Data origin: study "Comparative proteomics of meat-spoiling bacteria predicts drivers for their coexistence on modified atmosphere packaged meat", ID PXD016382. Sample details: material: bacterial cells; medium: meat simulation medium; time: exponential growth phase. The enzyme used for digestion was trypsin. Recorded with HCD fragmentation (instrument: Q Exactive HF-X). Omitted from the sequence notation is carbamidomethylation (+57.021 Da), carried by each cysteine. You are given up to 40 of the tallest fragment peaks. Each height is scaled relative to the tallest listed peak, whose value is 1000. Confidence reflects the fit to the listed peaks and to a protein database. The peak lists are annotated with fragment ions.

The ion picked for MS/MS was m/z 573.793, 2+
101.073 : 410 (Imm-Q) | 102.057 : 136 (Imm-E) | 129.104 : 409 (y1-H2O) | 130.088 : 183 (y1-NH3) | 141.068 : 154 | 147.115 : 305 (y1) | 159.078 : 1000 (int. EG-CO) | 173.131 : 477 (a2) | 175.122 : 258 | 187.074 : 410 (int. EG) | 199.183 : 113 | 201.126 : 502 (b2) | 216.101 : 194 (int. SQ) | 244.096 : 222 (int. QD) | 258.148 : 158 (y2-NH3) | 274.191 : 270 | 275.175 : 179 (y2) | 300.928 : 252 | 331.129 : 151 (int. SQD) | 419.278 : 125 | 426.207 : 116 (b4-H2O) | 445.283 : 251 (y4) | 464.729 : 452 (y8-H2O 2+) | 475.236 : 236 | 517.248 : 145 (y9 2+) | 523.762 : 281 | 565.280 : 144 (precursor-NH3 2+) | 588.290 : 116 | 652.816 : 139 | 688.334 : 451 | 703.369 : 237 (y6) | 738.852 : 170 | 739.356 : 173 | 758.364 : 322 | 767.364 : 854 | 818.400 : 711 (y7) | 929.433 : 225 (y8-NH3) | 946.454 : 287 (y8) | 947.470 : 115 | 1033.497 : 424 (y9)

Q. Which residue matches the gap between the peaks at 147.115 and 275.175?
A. The difference is 128.060, which corresponds to glutamine (Q), residue mass 128.059.

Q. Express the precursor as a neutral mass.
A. Evaluating 2 × (m/z − 1.00728) gives 1145.571 Da.

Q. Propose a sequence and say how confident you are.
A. LSQDEEGLQK
Assignment confidence: 99%